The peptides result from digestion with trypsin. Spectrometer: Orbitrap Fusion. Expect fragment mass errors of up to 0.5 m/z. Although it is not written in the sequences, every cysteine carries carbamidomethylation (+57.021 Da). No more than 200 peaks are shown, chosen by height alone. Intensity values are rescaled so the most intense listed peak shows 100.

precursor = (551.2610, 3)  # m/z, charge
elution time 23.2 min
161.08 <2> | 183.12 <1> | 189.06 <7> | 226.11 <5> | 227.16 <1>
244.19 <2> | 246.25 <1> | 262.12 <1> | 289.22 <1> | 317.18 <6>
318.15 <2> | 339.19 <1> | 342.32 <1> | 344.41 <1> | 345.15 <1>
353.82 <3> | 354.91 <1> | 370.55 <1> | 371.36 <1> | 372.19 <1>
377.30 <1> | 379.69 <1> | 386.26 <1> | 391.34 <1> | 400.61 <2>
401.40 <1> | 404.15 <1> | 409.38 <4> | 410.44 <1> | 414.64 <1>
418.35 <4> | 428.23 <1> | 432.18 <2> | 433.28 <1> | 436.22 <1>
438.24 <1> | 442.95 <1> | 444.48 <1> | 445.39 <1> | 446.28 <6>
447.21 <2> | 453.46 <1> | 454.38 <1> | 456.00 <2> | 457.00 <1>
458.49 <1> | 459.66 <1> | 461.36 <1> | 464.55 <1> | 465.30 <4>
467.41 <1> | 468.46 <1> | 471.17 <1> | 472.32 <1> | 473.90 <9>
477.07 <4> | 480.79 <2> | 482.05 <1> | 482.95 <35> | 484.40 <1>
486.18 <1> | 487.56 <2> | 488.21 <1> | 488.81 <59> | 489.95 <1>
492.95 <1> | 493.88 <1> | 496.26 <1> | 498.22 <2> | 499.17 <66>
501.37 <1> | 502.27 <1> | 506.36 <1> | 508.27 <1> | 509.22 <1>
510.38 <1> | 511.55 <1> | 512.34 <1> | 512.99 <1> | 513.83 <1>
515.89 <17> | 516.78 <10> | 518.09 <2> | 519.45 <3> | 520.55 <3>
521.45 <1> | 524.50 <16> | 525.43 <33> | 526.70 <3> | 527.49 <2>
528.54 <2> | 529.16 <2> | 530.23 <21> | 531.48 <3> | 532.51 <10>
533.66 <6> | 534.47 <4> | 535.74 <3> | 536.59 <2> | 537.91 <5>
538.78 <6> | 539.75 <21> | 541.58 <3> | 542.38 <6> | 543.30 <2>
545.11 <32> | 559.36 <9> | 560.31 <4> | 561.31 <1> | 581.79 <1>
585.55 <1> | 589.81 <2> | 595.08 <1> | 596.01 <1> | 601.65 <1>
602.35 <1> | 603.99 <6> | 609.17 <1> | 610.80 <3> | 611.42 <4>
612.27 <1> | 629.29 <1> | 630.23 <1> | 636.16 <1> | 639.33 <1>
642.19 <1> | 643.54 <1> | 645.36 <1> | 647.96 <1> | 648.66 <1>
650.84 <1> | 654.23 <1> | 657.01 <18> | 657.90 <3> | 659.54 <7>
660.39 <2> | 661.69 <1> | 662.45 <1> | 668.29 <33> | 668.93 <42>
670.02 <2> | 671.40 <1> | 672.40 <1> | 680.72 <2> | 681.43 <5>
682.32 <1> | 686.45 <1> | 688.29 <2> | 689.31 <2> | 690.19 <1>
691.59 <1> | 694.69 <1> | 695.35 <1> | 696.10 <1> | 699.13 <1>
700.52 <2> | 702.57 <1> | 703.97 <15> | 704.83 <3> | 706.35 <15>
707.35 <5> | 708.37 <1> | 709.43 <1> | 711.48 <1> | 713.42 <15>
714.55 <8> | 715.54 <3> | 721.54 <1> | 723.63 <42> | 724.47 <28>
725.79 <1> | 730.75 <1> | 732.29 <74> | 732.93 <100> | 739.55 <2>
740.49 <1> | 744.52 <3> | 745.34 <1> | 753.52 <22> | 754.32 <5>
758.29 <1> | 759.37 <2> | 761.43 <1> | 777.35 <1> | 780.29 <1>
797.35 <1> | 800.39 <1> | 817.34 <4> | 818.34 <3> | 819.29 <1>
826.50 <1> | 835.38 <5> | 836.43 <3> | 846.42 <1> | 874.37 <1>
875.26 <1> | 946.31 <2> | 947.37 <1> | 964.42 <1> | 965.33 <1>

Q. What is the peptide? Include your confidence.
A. GMQDKQEEM(ox)LEAVK
Probability: 99%

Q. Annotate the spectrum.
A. 732.29: y12^2+, 488.81: y12^3+, 482.95: y8^2+, 668.29: y11^2+ or b11^2+, 545.11: precursor-H2O^3+, 753.52: b13^2+, 706.35: y6, 703.97: b12^2+, 532.51: y13^3+, 473.90: b8^2+ or y8-H2O^2+, 559.36: y5, 189.06: b2, 446.28: y4, 603.99: b10^2+, 707.35: y6 isotope, 835.38: y7, 418.35: y7^2+, 817.34: b7, 610.80: y10^2+, 836.43: y7 isotope, 447.21: y4 isotope, 161.08: a2